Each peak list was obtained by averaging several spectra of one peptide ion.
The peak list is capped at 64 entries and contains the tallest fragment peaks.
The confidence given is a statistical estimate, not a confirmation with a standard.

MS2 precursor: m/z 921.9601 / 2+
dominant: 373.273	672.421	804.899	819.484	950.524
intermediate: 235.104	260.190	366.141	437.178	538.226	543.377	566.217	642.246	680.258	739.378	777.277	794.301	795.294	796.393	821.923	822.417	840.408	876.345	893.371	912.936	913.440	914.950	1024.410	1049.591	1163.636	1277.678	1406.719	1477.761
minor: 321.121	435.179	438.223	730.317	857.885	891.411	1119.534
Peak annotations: 260.190 [y2 +LK]; 373.273 [y3 +L]; 543.377 [y5 +GI]; 672.421 [y6 +E]; 819.484 [y7 +F]; 950.524 [y8 +M]; 1049.591 [y9 +V]; 1163.636 [y10 +N]; 1277.678 [y11 +N]; 1406.719 [y12 +E]; 1477.761 [y13 +A]; 739.378 [y13^2]; 804.899 [y14^2 +M]; 840.408 [y15^2 +A]; 235.104 [b2 +YA]; 366.141 [b3 +M]; 437.178 [b4 +A]; 566.217 [b5 +E]; 680.258 [b6 +N]; 794.301 [b7 +N]; 893.371 [b8 +V]; 1024.410 [b9 +M]; 796.393 [y14-17^2]; 777.277 [b7-17]; 876.345 [b8-17]; 538.226 [a5]; 912.936 [precursor-18^2]; 913.440 [precursor-17^2]; 795.294 [b7 M+1]
Best candidate: YAMAENNVMFEGILLK
Estimated confidence: confident, 99%
Formula: C83H131N19O24S2; Intensity explained: 88%

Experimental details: The sample was prepared from Zea mays. Spectra were acquired by CID fragmentation.